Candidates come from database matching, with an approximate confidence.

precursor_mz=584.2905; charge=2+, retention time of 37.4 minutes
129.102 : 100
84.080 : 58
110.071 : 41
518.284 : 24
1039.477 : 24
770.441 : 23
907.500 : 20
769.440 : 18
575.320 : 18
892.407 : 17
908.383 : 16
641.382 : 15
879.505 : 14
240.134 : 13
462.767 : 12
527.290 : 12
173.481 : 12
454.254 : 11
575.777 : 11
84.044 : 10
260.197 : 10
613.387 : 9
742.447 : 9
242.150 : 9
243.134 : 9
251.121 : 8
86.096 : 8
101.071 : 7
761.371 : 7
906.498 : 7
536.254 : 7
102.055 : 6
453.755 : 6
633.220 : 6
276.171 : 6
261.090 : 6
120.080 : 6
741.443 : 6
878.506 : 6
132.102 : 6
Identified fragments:
* 84.04 = immonium E-18
* 84.08 = immonium K-17
* 86.10 = immonium L/I
* 102.06 = immonium E
* 120.08 = immonium F
* 132.10 = y1
* 260.20 = y2
* 276.17 = b2
* 536.25 = b4
* 575.78 = p-17^2
* 761.37 = y6
* 892.41 = y7
* 908.38 = b7
* 1039.48 = y8
Likeliest peptide: KFMEENEKL (0.99)
Modifications: none
Chemical formula: C51H82N12O17S
Calculated monoisotopic mass: 1166.5642 Da
Error: +2.0 ppm
Backbone bonds with an ion: 6 of 8
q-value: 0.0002
Source protein: B-cell receptor-associated protein 29 (BCAP29, Q9UHQ4)

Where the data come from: Derived from Homo sapiens. Sample conditions: run type: fraction series; strain: SK-N-MC expressing HLA-A*02:01; material: cells; health: Ewing sarcoma; treatment: interferon gamma; dose: 100 IU/mL; time: 24 h; extract: HLA class I peptides (bb7.2 immunoprecipitation); fraction: 5. Note that the peptides were measured with no protease digestion. How were the spectra acquired? On Orbitrap Fusion, using HCD.